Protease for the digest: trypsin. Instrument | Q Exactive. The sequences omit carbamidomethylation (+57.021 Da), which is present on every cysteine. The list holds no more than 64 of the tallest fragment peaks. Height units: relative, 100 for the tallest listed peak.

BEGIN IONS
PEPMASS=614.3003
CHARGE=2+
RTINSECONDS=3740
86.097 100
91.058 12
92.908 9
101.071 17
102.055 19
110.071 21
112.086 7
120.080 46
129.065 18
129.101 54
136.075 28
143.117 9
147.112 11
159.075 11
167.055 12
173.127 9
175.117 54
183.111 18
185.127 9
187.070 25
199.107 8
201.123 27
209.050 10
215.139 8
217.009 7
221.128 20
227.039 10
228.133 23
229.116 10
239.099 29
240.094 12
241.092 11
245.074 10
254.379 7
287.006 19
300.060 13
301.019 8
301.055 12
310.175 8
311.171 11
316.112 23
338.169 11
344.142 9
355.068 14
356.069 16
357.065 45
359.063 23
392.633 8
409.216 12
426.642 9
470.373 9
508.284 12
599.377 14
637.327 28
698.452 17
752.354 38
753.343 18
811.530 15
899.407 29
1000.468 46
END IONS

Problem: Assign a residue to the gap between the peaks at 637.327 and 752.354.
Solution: Gap of 115.027 observed, consistent with residue mass 115.027 for aspartate (D).

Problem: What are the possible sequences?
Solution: GAVTFDEVSFR (very high)

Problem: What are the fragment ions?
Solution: a2 = 101.071 | Imm-E = 102.055 | Imm-R-NH3 = 112.086 | Imm-F = 120.080 | b2 = 129.065 | y1 = 175.117 | b3 = 228.133 | b4-H2O = 311.171 | DEV internal = 344.142 | y3 = 409.216 | y4 = 508.284 | y5 = 637.327 | y6 = 752.354 | y8 = 1000.468

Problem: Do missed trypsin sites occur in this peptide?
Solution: It has none.

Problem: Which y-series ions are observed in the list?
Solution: y1, y3, y4, y5, y6 and y8.

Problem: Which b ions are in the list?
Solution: b2 and b3.